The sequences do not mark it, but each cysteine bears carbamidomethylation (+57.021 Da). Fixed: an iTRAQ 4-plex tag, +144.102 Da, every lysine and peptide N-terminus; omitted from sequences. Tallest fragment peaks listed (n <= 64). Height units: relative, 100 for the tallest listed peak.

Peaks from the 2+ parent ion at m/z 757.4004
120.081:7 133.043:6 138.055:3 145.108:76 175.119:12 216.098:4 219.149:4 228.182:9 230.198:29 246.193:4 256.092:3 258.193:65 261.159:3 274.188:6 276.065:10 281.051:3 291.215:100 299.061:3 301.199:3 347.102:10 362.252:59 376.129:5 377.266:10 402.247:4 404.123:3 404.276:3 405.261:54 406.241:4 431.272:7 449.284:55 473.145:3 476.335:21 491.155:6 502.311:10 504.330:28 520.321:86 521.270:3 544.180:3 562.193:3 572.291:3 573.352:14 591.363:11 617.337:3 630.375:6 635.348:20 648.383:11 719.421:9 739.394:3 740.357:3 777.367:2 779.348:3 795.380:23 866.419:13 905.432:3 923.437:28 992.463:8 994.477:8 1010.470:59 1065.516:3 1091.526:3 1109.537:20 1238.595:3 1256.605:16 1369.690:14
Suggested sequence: LFVSGACDASAK 99%
Modified residues: only the fixed ones
Calculated mass: 1512.7850 Da
Mass error: +0.8 ppm
Share of listed intensity explained: 90%
Protein match: Guanine nucleotide-binding protein G(I)/G(S)/G(T) subunit beta-1 (Gnb1, P62874)
Position in protein: 198-209
Taxon: Mus musculus
Measured neutral mass: 1512.786 Da
Peaks accounted for: 291.215 (y1), 520.321 (y4), 145.108 (cleaved tag), 258.193 (b1), 1010.470 (y9), 362.252 (y2), 449.284 (y3), 405.261 (b2), 230.198 (a1), 504.330 (b3), 923.437 (y8), 795.380 (y6), 476.335 (a3), 635.348 (y5), 1109.537 (y10), 1256.605 (y11), 573.352 (b4-H2O), 866.419 (y7), 648.383 (b5), 591.363 (b4), 502.311 (y4-H2O), 276.065 (internal-CD), 377.266 (a2), 347.102 (internal-ACD), 719.421 (b6), 994.477 (b8), 992.463 (y9-H2O), 431.272 (y3-H2O), 120.081 (imm. F), 630.375 (b5-H2O), 133.043 (imm. C(cam)), 274.188 (y1-NH3), 376.129 (internal-SGAC), 216.098 (internal-SGA), 1091.526 (y10-H2O), 404.123 (internal-GACD), 905.432 (y8-H2O), 1065.516 (b9), 1238.595 (y11-H2O), 617.337 (y5-H2O), 777.367 (y6-H2O)

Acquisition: Biological source: Mus musculus. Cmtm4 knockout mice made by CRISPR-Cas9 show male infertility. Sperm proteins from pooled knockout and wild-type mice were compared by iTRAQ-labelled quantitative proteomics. Recorded for this sample: material: sperm; itraq mix: Cmtm4 knockout and wild type. The protein sample was treated with trypsin for digestion. Acquisition was done on Q Exactive.